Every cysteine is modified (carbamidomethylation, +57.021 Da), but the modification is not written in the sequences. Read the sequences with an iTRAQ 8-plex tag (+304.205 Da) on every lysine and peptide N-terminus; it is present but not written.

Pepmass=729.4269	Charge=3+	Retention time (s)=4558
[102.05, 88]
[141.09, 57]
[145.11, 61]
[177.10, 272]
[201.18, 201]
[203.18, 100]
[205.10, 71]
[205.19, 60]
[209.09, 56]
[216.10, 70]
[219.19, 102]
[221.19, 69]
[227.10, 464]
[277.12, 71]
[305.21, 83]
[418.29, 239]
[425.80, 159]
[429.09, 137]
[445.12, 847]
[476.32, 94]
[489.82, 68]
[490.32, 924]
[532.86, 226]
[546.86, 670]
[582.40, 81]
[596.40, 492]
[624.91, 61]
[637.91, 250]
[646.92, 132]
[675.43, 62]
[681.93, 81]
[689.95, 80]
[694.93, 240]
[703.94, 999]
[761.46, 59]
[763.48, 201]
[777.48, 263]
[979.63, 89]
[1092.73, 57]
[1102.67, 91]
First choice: LKEIVTNFLAGFEP
Probability: 99%
Share of listed intensity explained: 68%; Cleavages seen: 8 of 13; Order taken from the database: L9-P14
What each peak is: 102.05 -> Imm-E; 177.10 -> internal GF-CO; 205.10 -> internal GF; 216.10 -> internal TN; 227.10 -> y2-H2O; 277.12 -> internal FE; 305.21 -> cleaved tag; 418.29 -> b1; 425.80 -> b2^2; 490.32 -> b3^2; 546.86 -> b4^2; 596.40 -> b5^2; 637.91 -> b6-H2O^2; 646.92 -> b6^2; 675.43 -> internal KEI; 694.93 -> b7-H2O^2; 703.94 -> b7^2; 777.48 -> b8^2; 979.63 -> b3; 1092.73 -> b4

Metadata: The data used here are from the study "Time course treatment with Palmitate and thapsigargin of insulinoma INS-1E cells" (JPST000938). This sample is of Rattus rattus origin. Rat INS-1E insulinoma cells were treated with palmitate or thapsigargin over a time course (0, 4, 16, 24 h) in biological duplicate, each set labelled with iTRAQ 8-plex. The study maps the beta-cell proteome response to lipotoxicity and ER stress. Experimental condition: material: INS-1E insulinoma cells; strain: INS-1E. The protease here was trypsin. MS/MS on LTQ Orbitrap Velos, fragmentation by HCD.